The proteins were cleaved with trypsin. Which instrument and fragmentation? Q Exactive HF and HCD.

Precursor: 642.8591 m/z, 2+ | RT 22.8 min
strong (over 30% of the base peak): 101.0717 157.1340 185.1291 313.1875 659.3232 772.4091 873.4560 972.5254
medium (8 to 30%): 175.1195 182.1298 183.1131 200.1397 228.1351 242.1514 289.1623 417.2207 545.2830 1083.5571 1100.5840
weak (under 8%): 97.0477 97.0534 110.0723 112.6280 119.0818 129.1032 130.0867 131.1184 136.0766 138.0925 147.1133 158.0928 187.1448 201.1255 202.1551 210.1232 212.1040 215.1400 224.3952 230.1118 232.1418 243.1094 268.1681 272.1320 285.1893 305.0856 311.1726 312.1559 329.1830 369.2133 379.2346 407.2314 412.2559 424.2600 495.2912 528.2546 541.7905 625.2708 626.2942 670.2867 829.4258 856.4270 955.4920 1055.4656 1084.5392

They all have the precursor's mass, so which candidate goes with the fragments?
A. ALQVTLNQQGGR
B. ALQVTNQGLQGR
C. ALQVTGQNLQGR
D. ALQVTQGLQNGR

ALQVTLNQQGGR, option A.

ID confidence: 99%
Interpreted peaks: {"y1 +R": 175.1195, "y2 +G": 232.1418, "y3 +G": 289.1623, "y4 +Q": 417.2207, "y5 +Q": 545.2830, "y6 +N": 659.3232, "y7 +L": 772.4091, "y8 +T": 873.4560, "y9 +V": 972.5254, "y10 +Q": 1100.5840, "b2 +AL": 185.1291, "b3 +Q": 313.1875, "b4 +V": 412.2559, "y1-NH3": 158.0928, "y5-NH3": 528.2546, "y8-NH3": 856.4270, "y9-NH3": 955.4920, "y10-NH3": 1083.5571, "y10-H2O²⁺": 541.7905, "b5-H2O": 495.2912, "a2": 157.1340, "a3": 285.1893, "internal VT-H2O": 183.1131, "internal TL-CO": 187.1448, "internal QV-CO": 200.1397, "internal VT": 201.1255, "internal TL": 215.1400, "internal QV": 228.1351, "internal LQ": 242.1514, "internal NQ": 243.1094, "internal QVT-H2O": 311.1726, "internal QVT": 329.1830, "Imm-Q": 101.0717}